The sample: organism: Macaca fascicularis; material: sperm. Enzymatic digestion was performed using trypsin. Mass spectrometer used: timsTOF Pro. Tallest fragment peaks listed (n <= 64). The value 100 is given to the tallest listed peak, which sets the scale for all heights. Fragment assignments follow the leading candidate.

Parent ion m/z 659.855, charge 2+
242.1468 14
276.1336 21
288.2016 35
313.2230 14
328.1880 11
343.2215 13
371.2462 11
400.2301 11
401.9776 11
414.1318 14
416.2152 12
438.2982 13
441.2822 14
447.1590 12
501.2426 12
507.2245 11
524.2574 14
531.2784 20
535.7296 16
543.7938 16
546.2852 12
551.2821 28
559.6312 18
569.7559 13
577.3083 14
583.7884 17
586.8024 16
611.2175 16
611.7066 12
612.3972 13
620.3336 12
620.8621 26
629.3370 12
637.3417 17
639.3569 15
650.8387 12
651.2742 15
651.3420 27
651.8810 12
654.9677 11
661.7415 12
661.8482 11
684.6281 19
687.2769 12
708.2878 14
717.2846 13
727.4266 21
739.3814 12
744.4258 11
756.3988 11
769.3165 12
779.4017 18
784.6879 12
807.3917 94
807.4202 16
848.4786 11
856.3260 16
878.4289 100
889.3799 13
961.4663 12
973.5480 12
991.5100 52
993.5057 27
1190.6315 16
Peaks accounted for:
* 878.43 = y7
* 807.39 = y6
* 991.51 = y8
* 288.20 = y2
* 551.28 = y9-18(2+)
* 651.34 = prec-17(2+)
* 586.80 = y10-18(2+)
* 1190.63 = y10
* 441.28 = b4
* 650.84 = prec-18(2+)
* 546.29 = y4
* 756.40 = b7-17
Ranked matches: {"KAQIAFNEELR": 0.99}
PTMs: none
Chemical formula: C58H95N17O18
Calculated monoisotopic mass: 1317.7041 Da
Share of listed intensity explained: 36%
Bonds covered: 6 of 10
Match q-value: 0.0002
Observed mass: 1317.695 Da